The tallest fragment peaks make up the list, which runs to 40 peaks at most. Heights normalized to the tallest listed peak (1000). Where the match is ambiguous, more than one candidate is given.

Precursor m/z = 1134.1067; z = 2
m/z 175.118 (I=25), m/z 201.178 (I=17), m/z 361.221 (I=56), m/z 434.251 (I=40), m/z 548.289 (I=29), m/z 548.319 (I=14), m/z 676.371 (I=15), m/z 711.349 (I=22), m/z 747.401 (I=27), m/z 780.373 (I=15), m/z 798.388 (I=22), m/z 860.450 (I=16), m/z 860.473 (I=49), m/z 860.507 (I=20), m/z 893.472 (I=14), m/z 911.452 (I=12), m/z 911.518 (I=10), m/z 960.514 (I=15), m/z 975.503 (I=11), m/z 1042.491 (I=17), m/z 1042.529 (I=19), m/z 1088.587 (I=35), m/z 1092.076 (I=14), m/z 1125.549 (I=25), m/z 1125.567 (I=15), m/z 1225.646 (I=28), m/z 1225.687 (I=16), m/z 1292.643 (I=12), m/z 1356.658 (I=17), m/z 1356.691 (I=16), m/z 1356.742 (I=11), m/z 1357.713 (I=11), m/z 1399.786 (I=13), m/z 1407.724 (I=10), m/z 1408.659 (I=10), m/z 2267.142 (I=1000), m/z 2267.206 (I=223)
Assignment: [iTRAQ8plex]-ENYSIMHLDLASLDSVR (0.99)
Modifications: an iTRAQ 8-plex tag on the N-terminus
Elemental formula: C91[13C]7H159N26[15N]O32S
Precursor mass error: +18.4 ppm
Matched intensity: 76%
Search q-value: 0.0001
Peak labels: y1+ (175.118), y3+ (361.221), y6+ (676.371), y7+ (747.401), y8+ (860.473), y9+ (975.503), y10+ (1088.587), y11+ (1225.646), y12+ (1356.691), y15++ (860.450), b1+ (434.251), b2+ (548.289), b3+ (711.349), b4+ (798.388), b6+ (1042.529), b8+ (1292.643), b4-H2O+ (780.373), b5-H2O+ (893.472), prec-NH3++ (1125.567), prec+ (2267.142)

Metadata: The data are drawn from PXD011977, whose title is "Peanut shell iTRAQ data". Organism: Arachis hypogaea. The sample: run type: fraction series; material: shell; extract: high-pH reversed-phase peptide fraction; itraq channels: mixed treatment conditions. Proteins were proteolysed with trypsin. Instrument for these spectra: TripleTOF 5600.